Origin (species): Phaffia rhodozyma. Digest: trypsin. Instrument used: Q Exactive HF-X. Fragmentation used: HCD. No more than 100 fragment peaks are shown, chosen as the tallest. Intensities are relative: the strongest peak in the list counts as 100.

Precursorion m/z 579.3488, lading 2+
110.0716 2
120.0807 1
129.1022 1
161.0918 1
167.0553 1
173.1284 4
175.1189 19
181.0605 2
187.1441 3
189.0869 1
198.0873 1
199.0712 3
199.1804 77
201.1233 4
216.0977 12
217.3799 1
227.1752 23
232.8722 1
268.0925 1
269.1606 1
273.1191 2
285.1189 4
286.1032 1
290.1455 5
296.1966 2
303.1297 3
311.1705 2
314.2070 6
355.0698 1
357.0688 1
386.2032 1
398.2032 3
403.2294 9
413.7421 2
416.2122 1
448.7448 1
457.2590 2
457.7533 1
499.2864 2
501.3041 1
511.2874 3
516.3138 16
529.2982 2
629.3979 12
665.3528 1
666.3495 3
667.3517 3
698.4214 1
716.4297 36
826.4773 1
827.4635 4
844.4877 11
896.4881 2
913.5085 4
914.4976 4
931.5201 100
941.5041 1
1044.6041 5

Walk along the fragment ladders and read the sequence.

Precursor at m/z 579.3488 and 2+, hence neutral mass 1156.683 Da.

y series, reading in from the C-terminus, initial value water plus a proton (19.018):
y1 175.1189: +156.1011 = R
y2 290.1455: +115.0266 = D
y3 403.2294: +113.0839 = L/I
y4 516.3138: +113.0844 = L/I
y5 629.3979: +113.0841 = L/I
y6 716.4297: +87.0318 = S
y7 844.4877: +128.0580 = Q
y8 931.5201: +87.0324 = S
y9 1044.6041: +113.0840 = L/I
MH+ minus the last y ion: 113.09 = L/I

In the b series, reading runs from the N-terminus and begins at a proton (1.007):
b2 227.1752: +226.1679 = a gap consistent with L/I + L/I
b3 314.2070: +87.0318 = S
b5 529.2982: +215.0912 = a gap that may be N + T, or Q + S (this step gives no order)

The matched peptide is LISQSILIDR, calculated mass 1156.682 Da. The ladders do not distinguish L from I.

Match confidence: 99%
Labelled peaks:
* 173.1284 = int. IS-CO
* 175.1189 = y1+
* 198.0873 = int. SQ-H2O
* 199.1804 = a2+
* 201.1233 = int. IS
* 216.0977 = int. SQ
* 227.1752 = b2+
* 273.1191 = y2-NH3+
* 285.1189 = int. SQS-H2O
* 290.1455 = y2+
* 296.1966 = b3-H2O+
* 303.1297 = int. SQS
* 314.2070 = b3+
* 386.2032 = y3-NH3+
* 403.2294 = y3+
* 413.7421 = y7-H2O++
* 416.2122 = int. ISQS
* 457.2590 = y8-H2O++
* 457.7533 = y8-NH3++
* 499.2864 = y4-NH3+
* 501.3041 = a5+
* 511.2874 = b5-H2O+
* 516.3138 = y4+
* 529.2982 = b5+
* 629.3979 = y5+
* 698.4214 = y6-H2O+
* 716.4297 = y6+
* 826.4773 = y7-H2O+
* 827.4635 = y7-NH3+
* 844.4877 = y7+
* 913.5085 = y8-H2O+
* 914.4976 = y8-NH3+
* 931.5201 = y8+
* 1044.6041 = y9+